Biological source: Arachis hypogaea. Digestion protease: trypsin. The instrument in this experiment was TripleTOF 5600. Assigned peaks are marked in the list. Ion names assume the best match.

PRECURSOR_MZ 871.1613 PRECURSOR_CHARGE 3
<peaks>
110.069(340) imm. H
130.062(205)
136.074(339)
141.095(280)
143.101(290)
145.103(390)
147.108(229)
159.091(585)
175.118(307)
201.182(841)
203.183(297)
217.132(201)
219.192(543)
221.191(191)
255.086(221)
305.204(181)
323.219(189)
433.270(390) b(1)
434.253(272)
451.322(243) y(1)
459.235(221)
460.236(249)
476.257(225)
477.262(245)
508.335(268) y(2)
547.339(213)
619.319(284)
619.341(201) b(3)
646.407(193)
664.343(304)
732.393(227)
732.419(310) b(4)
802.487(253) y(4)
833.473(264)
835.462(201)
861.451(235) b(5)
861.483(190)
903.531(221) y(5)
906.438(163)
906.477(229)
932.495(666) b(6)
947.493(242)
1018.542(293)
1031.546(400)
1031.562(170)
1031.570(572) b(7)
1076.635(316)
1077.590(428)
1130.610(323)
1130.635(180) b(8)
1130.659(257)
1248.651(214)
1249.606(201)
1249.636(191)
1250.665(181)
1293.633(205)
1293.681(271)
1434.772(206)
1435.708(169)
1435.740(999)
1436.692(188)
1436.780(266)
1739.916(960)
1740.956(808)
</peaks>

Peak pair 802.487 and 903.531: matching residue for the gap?
Gap: 101.044 | Match: threonine (T) | Residue mass: 101.048

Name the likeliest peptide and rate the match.
[iTRAQ8plex]-QGEIEAVVIATGVHTFFGK[iTRAQ8plex] (very strong, 99%)

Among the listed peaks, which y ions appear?
y1, y2, y4 and y5.

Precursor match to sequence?
The theoretical value, m/z 871.1616, yields a relative error of -0.4 ppm.

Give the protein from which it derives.
Plasma membrane ATPase (Ahy_B01g057026, A0A445B027), residues 208 to 226 (other genes whose proteins hold it: 12).